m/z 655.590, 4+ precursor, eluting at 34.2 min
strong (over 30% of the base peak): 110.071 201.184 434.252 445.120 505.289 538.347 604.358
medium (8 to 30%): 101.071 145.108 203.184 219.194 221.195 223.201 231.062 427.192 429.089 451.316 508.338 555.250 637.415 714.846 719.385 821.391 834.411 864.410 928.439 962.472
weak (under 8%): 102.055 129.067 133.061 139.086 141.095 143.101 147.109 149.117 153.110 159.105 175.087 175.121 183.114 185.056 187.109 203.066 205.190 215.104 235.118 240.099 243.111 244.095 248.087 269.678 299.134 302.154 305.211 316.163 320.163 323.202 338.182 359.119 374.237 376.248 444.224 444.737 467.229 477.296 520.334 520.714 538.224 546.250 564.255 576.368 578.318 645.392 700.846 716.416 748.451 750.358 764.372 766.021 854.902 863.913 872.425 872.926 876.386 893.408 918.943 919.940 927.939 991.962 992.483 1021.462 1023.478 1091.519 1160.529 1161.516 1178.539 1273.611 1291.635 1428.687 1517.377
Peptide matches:
  (itraq8)-EAVDDQESLHPSNQQVSK(itraq8) (confidence 99%)
Formula: C96[13C]14H179N31[15N]2O40 | Calculated mass: 2618.3397 Da | Explained intensity: 60% | Bonds covered: 15 of 17 | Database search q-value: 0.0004 | Residues the ladder does not order: P11-N13
Ions assigned: {"451.316": "y1", "538.347": "y2", "269.678": "y2^2", "637.415": "y3", "434.252": "b1", "505.289": "b2", "604.358": "b3", "719.385": "b4", "834.411": "b5", "962.472": "b6", "1091.519": "b7", "1178.539": "b8", "1291.635": "b9", "1428.687": "b10", "714.846": "b10^2", "863.913": "b13^2", "927.939": "b14^2", "991.962": "b15^2", "520.334": "y2-H2O", "748.451": "y4-NH3", "374.237": "y4-H2O^2", "1160.529": "b8-H2O", "1161.516": "b8-NH3", "1273.611": "b9-H2O", "854.902": "b13-H2O^2", "918.943": "b14-H2O^2", "477.296": "a2", "576.368": "a3", "187.109": "VS internal", "203.066": "DD-CO internal", "215.104": "VD internal", "231.062": "DD internal", "235.118": "HP internal", "243.111": "NQ internal", "244.095": "DQ internal", "299.134": "PSN internal", "338.182": "SLH internal", "359.119": "DDQ internal", "427.192": "PSNQ internal", "467.229": "ESLH internal", "555.250": "PSNQQ internal", "101.071": "imm Q", "102.055": "imm E", "110.071": "imm H", "305.211": "tag ion", "864.410": "b13^2 13C", "928.439": "b14^2 13C"}

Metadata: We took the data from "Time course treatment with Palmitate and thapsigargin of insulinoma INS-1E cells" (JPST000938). Taxon: Rattus rattus. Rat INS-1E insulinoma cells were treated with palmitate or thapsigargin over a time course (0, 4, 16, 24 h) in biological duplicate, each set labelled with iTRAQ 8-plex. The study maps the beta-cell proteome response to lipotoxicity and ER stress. Conditions of this sample: material: INS-1E insulinoma cells; strain: INS-1E. Proteins were proteolysed with trypsin. Tandem mass spectra were obtained on LTQ Orbitrap Velos by means of HCD fragmentation.